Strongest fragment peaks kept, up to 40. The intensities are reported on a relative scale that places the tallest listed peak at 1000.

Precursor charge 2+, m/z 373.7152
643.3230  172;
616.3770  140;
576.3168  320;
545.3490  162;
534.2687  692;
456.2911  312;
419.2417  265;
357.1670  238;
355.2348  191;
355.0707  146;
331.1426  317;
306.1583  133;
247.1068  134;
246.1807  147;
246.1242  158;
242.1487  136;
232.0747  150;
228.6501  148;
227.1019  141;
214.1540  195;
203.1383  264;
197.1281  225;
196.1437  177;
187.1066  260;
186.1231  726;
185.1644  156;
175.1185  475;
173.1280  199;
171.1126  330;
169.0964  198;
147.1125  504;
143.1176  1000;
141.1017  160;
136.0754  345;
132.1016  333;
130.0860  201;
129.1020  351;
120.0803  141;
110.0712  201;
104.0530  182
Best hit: GLC(cam)AVVK
ID confidence: 85%
Competing matches: none
Elemental formula: C32H59N9O9S
Precursor mass error: +0.3 ppm
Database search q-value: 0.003
Neutral mass: 745.416 Da
Order taken from the database: G1-L2, A4-V5
Assigned peaks: y1 +K (147.11); y2 +V (246.18); y5 +C(cam)AV (576.32); b2 +GL (171.11); b3 +C(cam) (331.14); y1-18 (129.10); y1-17 (130.09); a2 (143.12)

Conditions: The analysed material came from Arabidopsis thaliana. Recorded for this sample: material: anthers; time: flower stage 12-15; genotype: QQS overexpression (35S:QQS-Flag); extract: anti-FLAG immunoprecipitation. Proteolysis: trypsin. The peptide ions were fragmented by HCD; the mass spectrometer was LTQ.